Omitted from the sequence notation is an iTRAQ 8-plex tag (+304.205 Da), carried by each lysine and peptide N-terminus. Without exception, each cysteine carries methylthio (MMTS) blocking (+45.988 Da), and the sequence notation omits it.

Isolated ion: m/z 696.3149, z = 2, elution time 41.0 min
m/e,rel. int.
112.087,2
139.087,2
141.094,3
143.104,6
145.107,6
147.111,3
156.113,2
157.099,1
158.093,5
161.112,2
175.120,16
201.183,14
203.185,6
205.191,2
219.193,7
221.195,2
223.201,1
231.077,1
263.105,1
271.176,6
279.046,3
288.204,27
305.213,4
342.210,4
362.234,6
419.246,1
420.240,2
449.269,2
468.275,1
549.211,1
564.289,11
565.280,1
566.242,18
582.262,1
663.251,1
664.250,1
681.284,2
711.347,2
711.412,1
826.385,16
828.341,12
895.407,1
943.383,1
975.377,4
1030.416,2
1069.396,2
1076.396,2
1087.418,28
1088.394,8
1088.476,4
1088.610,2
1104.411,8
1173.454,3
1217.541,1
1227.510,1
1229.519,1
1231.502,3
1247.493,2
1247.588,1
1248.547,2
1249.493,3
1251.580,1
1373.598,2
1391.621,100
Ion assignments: 175.12 = y(1) +R, 288.20 = y(2) +L, 566.24 = y(4) +CE, 828.34 = y(6) +FD, 943.38 = y(7) +D, 1030.42 = y(8) +S, 362.23 = b(1) +G, 449.27 = b(2) +S, 564.29 = b(3) +D, 826.39 = b(5) +FD, 975.38 = b(6) +C, 1104.41 = b(7) +E, 158.09 = y(1)-NH3, 271.18 = y(2)-NH3, 549.21 = y(4)-NH3, 663.25 = y(5)-H2O, 664.25 = y(5)-NH3, 1391.62 = parent, 112.09 = immonium R-NH3, 305.21 = intact tag
Peptide call: GSDFDCELR, probability 99%
Modified residues: only the fixed ones
Elemental formula: C50[13C]7H90N15[15N]O20S2
Calculated mass: 1390.6164 Da
Matched intensity: 63%
Bonds covered: 7 of 8
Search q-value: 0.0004
Source protein: Heterogeneous nuclear ribonucleoprotein K (HNRNPK, P61978)
Organism: Homo sapiens
Precursor neutral mass: 1390.615 Da
Order not fixed by the main ion series: F4-D5

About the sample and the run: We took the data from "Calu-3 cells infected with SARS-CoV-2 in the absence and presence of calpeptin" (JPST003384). Sample organism: Homo sapiens. Experimental condition: strain: Calu-3; material: cells. The proteins had been digested by trypsin. Analysis was carried out on TripleTOF 5600.